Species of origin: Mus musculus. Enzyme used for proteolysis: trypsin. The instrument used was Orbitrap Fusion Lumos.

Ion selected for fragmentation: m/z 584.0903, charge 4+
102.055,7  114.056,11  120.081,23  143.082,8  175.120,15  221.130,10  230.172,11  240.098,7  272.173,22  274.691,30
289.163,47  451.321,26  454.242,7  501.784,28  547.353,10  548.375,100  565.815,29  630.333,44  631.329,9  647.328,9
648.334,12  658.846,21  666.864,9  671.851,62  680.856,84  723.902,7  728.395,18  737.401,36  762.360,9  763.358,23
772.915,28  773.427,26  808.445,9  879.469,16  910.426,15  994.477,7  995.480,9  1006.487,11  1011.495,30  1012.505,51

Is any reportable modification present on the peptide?
Yes, the peptide bears a TMTpro tag on the N-terminus and a TMTpro tag on K16.

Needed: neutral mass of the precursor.
2332.332 Da, from (m/z − 1.00728) × 4.

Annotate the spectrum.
{"102.055": "immonium E", "143.082": "int(AA)", "274.691": "y2++", "451.321": "y1+", "501.784": "b6++", "548.375": "y2+", "565.815": "b7++", "630.333": "b8++", "671.851": "b9-H2O++", "680.856": "b9++", "728.395": "b10-H2O++", "737.401": "b10++", "772.915": "b11++", "808.445": "b12++"}

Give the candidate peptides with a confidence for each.
[+304.2071]-RPEESVQETLAAAVPK[+304.2071]
Estimated probability: 99%
Also possible: -

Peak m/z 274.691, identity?
You are looking at y2++ at m/z 274.691, which corresponds to the last 2 residues (PK), charge 2+.

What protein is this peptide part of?
Huntingtin (Htt, P42859), residues 198 to 213.

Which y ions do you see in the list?
y1 and y2.